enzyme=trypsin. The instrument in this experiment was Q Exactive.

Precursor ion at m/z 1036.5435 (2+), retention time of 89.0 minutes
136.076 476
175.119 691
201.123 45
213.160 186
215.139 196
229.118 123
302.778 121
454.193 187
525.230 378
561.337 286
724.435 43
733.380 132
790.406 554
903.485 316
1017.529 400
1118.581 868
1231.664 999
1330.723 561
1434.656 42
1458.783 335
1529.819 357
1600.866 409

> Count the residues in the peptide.
Peptide length = 21 residues.

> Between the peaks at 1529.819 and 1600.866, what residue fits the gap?
The difference is 71.047, which corresponds to alanine (A), residue mass 71.037.

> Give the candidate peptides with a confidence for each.
* EGEGVAAQVLTNLGGDLSSVR	strong

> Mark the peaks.
175.119 → y1+
201.123 → int LS
213.160 → int VL
215.139 → int LT
229.118 → int DL
454.193 → b5-H2O+
525.230 → b6-H2O+
561.337 → y5+
733.380 → y7+
790.406 → y8+
903.485 → y9+
1017.529 → y10+
1118.581 → y11+
1231.664 → y12+
1330.723 → y13+
1458.783 → y14+
1529.819 → y15+
1600.866 → y16+

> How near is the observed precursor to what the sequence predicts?
Using the theoretical m/z of 1036.5346, one obtains an error of +8.6 ppm.